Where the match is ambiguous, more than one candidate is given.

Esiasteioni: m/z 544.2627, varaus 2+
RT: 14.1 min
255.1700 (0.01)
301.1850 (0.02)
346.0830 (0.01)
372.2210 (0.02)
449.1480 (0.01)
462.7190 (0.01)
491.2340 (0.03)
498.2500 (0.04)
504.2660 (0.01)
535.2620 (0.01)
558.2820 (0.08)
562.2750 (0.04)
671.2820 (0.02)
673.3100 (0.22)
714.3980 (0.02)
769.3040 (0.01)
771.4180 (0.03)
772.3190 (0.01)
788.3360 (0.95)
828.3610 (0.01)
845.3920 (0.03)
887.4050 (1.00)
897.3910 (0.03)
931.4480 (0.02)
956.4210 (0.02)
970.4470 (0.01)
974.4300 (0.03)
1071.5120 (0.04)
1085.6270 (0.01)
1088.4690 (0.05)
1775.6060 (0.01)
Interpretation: SLVDDDAAGPK 0.98
Elemental formula: C45H74N12O19; Precursor error: -7.8 ppm; Explained intensity: 82%; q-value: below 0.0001; Protein: Acetyl-CoA hydrolase (PDIGIT_LOCUS4299, A0A9W4U854); Observed mass: 1086.511 Da
Marked peaks:
* 887.4050 = y9
* 788.3360 = y8
* 673.3100 = y7
* 558.2820 = y6
* 372.2210 = y4
* 301.1850 = y3
* 346.0830 = int. DDD
* 535.2620 = precursor-H2O(2+)

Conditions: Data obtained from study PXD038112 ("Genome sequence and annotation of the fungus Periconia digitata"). The sample was taken from Periconia digitata. Protease: trypsin. MS instrument: timsTOF Pro.